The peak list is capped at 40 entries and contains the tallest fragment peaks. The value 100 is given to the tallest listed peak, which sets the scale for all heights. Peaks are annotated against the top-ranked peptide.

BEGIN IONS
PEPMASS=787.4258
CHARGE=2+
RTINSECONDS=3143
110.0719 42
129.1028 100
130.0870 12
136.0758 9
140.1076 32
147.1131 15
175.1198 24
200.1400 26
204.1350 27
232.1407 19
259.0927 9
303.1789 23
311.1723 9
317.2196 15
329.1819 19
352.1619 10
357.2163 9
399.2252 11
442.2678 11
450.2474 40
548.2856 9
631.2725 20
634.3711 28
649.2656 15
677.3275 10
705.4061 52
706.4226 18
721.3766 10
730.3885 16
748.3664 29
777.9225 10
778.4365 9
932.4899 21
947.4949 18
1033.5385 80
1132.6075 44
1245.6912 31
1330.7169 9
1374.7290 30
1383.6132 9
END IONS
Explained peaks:
175.1198 y1 +R
548.2856 y4 +MLE
677.3275 y5 +E
748.3664 y6 +A
932.4899 y7 +K[Propionyl]
1033.5385 y8 +T
1132.6075 y9 +V
1245.6912 y10 +L
1374.7290 y11 +E
200.1400 b2 +AK
329.1819 b3 +E
442.2678 b4 +L
311.1723 b3-18
778.4365 p-18^2
357.2163 TK[Propionyl]A internal
Possible sequences:
  AKELVTK[Propionyl]AEMLER (probable)
Modified residues: propionylation on K7; Chemical formula: C68H120N18O22S; Monoisotopic mass: 1572.8545 Da; Intensity explained: 39%; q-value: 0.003; Source protein: Melanoma-associated antigen 4 (MAGEA4, P43358); Protein positions: 127-139; Taxon: Homo sapiens

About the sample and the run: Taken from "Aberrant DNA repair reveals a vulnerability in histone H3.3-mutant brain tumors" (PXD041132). Taxon: Homo sapiens. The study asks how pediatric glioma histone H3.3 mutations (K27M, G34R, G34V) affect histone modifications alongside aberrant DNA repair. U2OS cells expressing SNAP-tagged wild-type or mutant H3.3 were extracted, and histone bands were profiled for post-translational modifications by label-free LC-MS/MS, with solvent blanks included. Experimental condition: strain: U2OS; material: cells (histone gel bands from total extract). Peptides were generated by digestion with trypsin. Mass spectrometer Q Exactive HF, fragmentation HCD.